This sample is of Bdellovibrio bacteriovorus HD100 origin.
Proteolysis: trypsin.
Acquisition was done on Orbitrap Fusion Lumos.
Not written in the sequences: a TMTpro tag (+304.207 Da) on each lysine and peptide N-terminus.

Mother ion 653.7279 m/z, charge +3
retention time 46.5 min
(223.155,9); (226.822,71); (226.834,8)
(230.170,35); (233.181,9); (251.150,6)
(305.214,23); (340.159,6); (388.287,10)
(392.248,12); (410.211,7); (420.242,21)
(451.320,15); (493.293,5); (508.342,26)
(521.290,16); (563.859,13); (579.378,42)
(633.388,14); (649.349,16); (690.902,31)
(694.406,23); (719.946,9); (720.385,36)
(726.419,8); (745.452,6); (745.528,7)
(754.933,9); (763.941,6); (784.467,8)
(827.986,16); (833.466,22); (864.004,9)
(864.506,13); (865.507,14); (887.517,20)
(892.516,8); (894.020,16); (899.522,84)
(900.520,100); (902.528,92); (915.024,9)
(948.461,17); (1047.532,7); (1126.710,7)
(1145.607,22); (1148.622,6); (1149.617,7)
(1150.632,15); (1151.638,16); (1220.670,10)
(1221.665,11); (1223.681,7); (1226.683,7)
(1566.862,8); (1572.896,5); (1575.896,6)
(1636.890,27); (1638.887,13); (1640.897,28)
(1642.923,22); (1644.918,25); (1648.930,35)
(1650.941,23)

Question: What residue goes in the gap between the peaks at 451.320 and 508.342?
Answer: The separation is 57.022, consistent with glycine (G) at residue mass 57.021.

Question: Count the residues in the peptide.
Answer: 10 residues in total.

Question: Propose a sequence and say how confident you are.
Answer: SEQAIKDAGK, 99%

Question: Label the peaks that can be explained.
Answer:
579.378  y3
720.385  b4
690.902  b7(2+)
508.342  y2
694.406  y4
305.214  cleaved tag
833.466  b5
649.349  b3
521.290  b2
451.320  y1
633.388  b6(2+)
563.859  y5(2+)
392.248  b1
754.933  b9(2+)
719.946  y8(2+)
726.419  b8(2+)
784.467  y9(2+)
1126.710  y5
493.293  a2

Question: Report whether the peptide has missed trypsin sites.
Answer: 1 missed, following K6.

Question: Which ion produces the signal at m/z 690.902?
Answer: For m/z 690.902, the assignment is b7(2+): the first 7 residues (SEQAIKD), charge 2+.

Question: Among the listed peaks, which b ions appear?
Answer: b1, b2, b3, b4, b5, b6, b7, b8 and b9.

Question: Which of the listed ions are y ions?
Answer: y1, y2, y3, y4, y5, y8 and y9.